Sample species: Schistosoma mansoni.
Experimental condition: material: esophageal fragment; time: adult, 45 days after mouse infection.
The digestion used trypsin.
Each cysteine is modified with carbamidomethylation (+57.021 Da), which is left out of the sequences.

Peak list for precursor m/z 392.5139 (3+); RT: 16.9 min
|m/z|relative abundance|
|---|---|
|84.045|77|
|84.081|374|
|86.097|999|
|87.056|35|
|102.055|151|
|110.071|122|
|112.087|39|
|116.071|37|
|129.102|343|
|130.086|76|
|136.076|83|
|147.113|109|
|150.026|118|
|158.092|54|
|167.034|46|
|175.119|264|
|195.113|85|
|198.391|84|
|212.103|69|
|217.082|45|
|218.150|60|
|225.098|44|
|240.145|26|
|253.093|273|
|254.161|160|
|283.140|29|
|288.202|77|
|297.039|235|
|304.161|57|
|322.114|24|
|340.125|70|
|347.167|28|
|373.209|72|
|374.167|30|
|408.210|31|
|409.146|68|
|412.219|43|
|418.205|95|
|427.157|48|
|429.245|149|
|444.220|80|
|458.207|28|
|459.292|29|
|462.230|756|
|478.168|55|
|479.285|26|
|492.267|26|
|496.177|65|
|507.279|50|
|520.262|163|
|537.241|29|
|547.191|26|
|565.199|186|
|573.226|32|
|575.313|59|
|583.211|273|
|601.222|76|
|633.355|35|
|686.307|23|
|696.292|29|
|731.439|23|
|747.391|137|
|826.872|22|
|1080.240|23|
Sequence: DHSSSSLASER, 99%
Chemical formula: C45H74N16O21 | Calculated mass: 1174.5214 Da | Error: -1.3 ppm | Protein match: Thimet oligopeptidase (M03 family) (G4LW91) | Precursor neutral mass: 1174.520 Da
What each peak is: y1 = 175.12, y2 = 304.16, y4 = 462.23, y5 = 575.31, b2 = 253.09, b3 = 340.13, b4 = 427.16, b6 = 601.22, y1-NH3 = 158.09, y3-NH3 = 374.17, y4-H2O = 444.22, b3-H2O = 322.11, b4-H2O = 409.15, b5-H2O = 496.18, b6-H2O = 583.21, b7-H2O = 696.29, a2 = 225.10, a6 = 573.23, int SE = 217.08, imm(E-H2O) = 84.05, imm(L/I) = 86.10, imm(E) = 102.06, imm(H) = 110.07, imm(R-NH3) = 112.09